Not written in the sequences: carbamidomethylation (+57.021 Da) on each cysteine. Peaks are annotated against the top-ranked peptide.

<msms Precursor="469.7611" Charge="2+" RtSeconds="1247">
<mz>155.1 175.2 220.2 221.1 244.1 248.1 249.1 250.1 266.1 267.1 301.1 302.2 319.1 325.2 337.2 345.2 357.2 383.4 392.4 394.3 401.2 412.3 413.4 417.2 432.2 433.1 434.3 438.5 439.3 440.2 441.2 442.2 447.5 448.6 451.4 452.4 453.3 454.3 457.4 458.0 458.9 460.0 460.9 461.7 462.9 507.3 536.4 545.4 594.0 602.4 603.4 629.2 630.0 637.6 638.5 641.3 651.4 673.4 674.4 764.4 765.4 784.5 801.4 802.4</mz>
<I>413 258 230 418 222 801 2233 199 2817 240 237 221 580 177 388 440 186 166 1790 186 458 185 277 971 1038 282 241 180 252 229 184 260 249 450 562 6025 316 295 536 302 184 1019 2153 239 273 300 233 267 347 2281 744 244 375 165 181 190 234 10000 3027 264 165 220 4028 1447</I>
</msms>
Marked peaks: 175.2 y1 +R; 345.2 y3 +GL; 432.2 y4 +S; 545.4 y5 +L; 602.4 y6 +G; 673.4 y7 +A; 801.4 y8 +Q; 401.2 y8++; 266.1 b2 +HQ; 337.2 b3 +A; 507.3 b5 +GL; 651.4 b7 +SG; 764.4 b8 +L; 784.5 y8-NH3; 392.4 y8-H2O++; 248.1 b2-H2O; 249.1 b2-NH3; 319.1 b3-H2O; 460.9 p-H2O++; 433.1 y4 M+1; 603.4 y6 M+1; 674.4 y7 M+1; 765.4 b8 M+1; 802.4 y8 M+1
Candidate peptides:
- HQAGLSGLR [99%]
Mods: none
Chemical formula: C39H67N15O12
Bonds covered: 8 of 8
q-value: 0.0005
Protein match: Esterase/beta-lactamase LipL (lipL, P71778)
Location: 136-144
Neutral mass: 937.508 Da

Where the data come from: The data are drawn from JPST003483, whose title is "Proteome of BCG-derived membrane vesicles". Sample: Mycobacterium tuberculosis variant bovis BCG. The proteomes of membrane vesicles (extracellular vesicles) from Mycobacterium bovis BCG were compared between two culture conditions: static culture in Sauton's medium, used for vaccine production, and planktonic culture in Mueller-Hinton II broth. Two samples came from each condition. The sample: strain: BCG; material: membrane vesicles; extract: SDS-PAGE in-gel tryptic digest. Proteins were cut into peptides with trypsin. For these measurements the instrument was LTQ Orbitrap Velos Pro. The fragment scans are low resolution (about ±0.5 m/z).